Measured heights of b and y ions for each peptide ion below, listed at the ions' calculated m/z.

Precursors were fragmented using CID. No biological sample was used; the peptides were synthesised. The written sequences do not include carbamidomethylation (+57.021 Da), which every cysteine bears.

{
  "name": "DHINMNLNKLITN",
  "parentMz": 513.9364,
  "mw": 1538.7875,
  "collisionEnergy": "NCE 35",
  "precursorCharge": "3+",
  "mass": [234.108, 253.093, 306.134, 347.193, 351.711, 363.155, 366.177, 408.253, 419.697, 460.277, 465.274, 480.220, 530.795, 540.766, 588.372, 597.308, 611.261, 644.358, 653.850, 702.414, 704.374, 712.888, 725.304, 815.499, 838.388, 929.541, 952.431, 1080.526, 1193.609],
  "I": [12, 2, 1, 2, 2, 4, 1, 5, 16, 5, 4, 4, 1, 6, 7, 19, 3, 2, 90, 15, 100, 1, 8, 2, 3, 1, 1, 1, 1],
  "assignment": ["y2", "b2", "b5++", "y3", "y6++", "b6++", "b3", "y7++", "b7++", "y4", "y8++", "b4", "y9++", "b9++", "y5", "b10++", "b5", "y11++", "b11++", "y6", "b12++", "y12++", "b6", "y7", "b7", "y8", "b8", "b9", "b10"]
}

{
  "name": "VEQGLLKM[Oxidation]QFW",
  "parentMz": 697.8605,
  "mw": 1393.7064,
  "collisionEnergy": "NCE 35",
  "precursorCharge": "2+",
  "mass": [205.097, 229.118, 352.166, 357.177, 414.198, 434.723, 458.252, 480.224, 491.265, 522.281, 527.282, 583.805, 595.816, 627.260, 640.366, 648.326, 755.354, 768.461, 868.439, 915.497, 981.523, 1038.544, 1043.555, 1166.603, 1190.624, 1295.645],
  "I": [5, 4, 21, 6, 2, 1, 1, 3, 1, 12, 16, 36, 100, 10, 29, 4, 48, 5, 37, 11, 4, 15, 33, 3, 22, 1],
  "assignment": ["y1", "b2", "y2", "b3", "b4", "y6++", "b8++", "y3", "y7++", "b9++", "b5", "y9++", "b10++", "y4", "b6", "y10++", "y5", "b7", "y6", "b8", "y7", "y8", "b9", "y9", "b10", "y10"]
}

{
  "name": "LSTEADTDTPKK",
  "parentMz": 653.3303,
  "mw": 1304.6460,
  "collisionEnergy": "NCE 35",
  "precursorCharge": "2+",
  "mass": [201.123, 275.208, 302.171, 345.195, 372.261, 402.709, 431.214, 438.227, 473.308, 502.251, 502.748, 553.272, 580.278, 588.335, 596.788, 617.278, 689.383, 718.325, 804.410, 833.352, 875.447, 934.400, 1004.490, 1031.453, 1105.537, 1159.548, 1192.569],
  "I": [4, 5, 3, 1, 27, 1, 6, 4, 84, 8, 8, 100, 1, 18, 53, 15, 38, 5, 52, 52, 64, 15, 25, 1, 26, 7, 5],
  "assignment": ["b2", "y2", "b3", "y6++", "y3", "y7++", "b4", "y8++", "y4", "b5", "y9++", "y10++", "b11++", "y5", "y11++", "b6", "y6", "b7", "y7", "b8", "y8", "b9", "y9", "b10", "y10", "b11", "y11"]
}

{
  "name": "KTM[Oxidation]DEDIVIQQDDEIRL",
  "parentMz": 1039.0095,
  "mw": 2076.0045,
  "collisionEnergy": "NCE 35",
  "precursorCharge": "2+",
  "mass": [288.203, 377.185, 401.287, 492.212, 530.330, 531.263, 565.296, 595.292, 621.255, 645.357, 659.321, 671.372, 736.282, 760.384, 774.348, 793.407, 849.366, 888.442, 895.412, 924.438, 948.434, 973.462, 974.962, 1016.501, 1061.518, 1129.585, 1189.577, 1228.653, 1317.635, 1341.737, 1432.662, 1456.764, 1547.689, 1585.807, 1676.732, 1700.834, 1789.816, 1847.869, 1948.917],
  "I": [1, 1, 16, 11, 26, 4, 1, 1, 6, 37, 1, 1, 25, 21, 3, 2, 15, 35, 1, 5, 33, 24, 15, 77, 24, 100, 12, 70, 7, 53, 20, 22, 16, 37, 7, 7, 4, 2, 3],
  "assignment": ["y2", "b3", "y3", "b4", "y4", "b9++", "y9++", "b10++", "b5", "y5", "b11++", "y11++", "b6", "y6", "b13++", "y13++", "b7", "y7", "b15++", "y15++", "b8", "b16++", "y16++", "y8", "b9", "y9", "b10", "y10", "b11", "y11", "b12", "y12", "b13", "y13", "b14", "y14", "b15", "y15", "y16"]
}

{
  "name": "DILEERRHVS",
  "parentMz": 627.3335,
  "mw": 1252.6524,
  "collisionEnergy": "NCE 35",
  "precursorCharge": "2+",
  "mass": [205.118, 229.118, 327.693, 342.177, 342.202, 378.698, 392.215, 456.736, 456.749, 471.245, 498.278, 513.278, 525.278, 569.820, 574.812, 600.288, 654.379, 756.389, 783.422, 912.465, 912.490, 1025.549, 1049.549, 1138.633, 1148.617],
  "I": [1, 3, 20, 6, 6, 1, 11, 4, 4, 2, 5, 6, 19, 100, 41, 7, 8, 3, 2, 6, 6, 1, 1, 1, 1],
  "assignment": ["y2", "b2", "y5++", "y3", "b3", "b6++", "y6++", "y7++", "b7++", "b4", "y4", "y8++", "b8++", "y9++", "b9++", "b5", "y5", "b6", "y6", "y7", "b7", "y8", "b8", "y9", "b9"]
}

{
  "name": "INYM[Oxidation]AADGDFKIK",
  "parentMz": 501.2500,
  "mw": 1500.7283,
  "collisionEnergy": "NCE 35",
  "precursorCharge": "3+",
  "mass": [147.113, 228.134, 260.197, 268.184, 325.697, 354.208, 388.292, 391.198, 411.721, 447.240, 482.759, 535.360, 538.233, 556.276, 609.270, 621.777, 637.808, 650.387, 678.319, 680.307, 694.829, 707.409, 795.334, 822.436, 852.356, 893.473, 964.510, 967.383, 1111.545, 1114.451, 1242.546, 1274.609],
  "I": [1, 13, 2, 5, 1, 17, 2, 3, 6, 5, 11, 5, 3, 11, 6, 2, 100, 2, 3, 2, 66, 8, 4, 8, 1, 1, 2, 1, 1, 1, 1, 1],
  "assignment": ["y1", "b2", "y2", "y4++", "y5++", "y6++", "y3", "b3", "y7++", "y8++", "y9++", "y4", "b4", "y10++", "b5", "b11++", "y11++", "y5", "b12++", "b6", "y12++", "y6", "b7", "y7", "b8", "y8", "y9", "b9", "y10", "b10", "b11", "y11"]
}

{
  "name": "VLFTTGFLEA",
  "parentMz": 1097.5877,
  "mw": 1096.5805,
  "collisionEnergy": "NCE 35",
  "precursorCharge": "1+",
  "mass": [332.182, 360.228, 461.276, 479.250, 536.271, 562.324, 619.345, 637.319, 738.367, 766.413, 879.497, 885.435, 998.519, 1008.540],
  "I": [1, 1, 1, 1, 2, 2, 7, 8, 14, 26, 52, 16, 1, 100],
  "assignment": ["y3", "b3", "b4", "y4", "y5", "b5", "b6", "y6", "y7", "b7", "b8", "y8", "y9", "b9"]
}

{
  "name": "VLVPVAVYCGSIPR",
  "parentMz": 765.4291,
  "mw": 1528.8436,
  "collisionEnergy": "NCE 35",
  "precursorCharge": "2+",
  "mass": [272.172, 312.228, 385.256, 409.281, 426.705, 472.288, 476.239, 508.349, 529.309, 561.292, 579.386, 609.819, 659.353, 678.455, 689.340, 715.895, 841.518, 852.403, 951.472, 1001.549, 1022.509, 1058.570, 1121.577, 1145.602, 1218.630, 1258.686, 1317.698, 1355.739],
  "I": [9, 5, 5, 1, 1, 2, 1, 2, 3, 1, 6, 100, 17, 6, 5, 1, 2, 16, 5, 2, 8, 2, 1, 5, 24, 9, 1, 1],
  "assignment": ["y2", "b3", "y3", "b4", "y7++", "y4", "y8++", "b5", "y5", "y10++", "b6", "y11++", "y12++", "b7", "y6", "y13++", "b8", "y7", "y8", "b9", "y9", "b10", "y10", "b11", "y11", "b12", "y12", "b13"]
}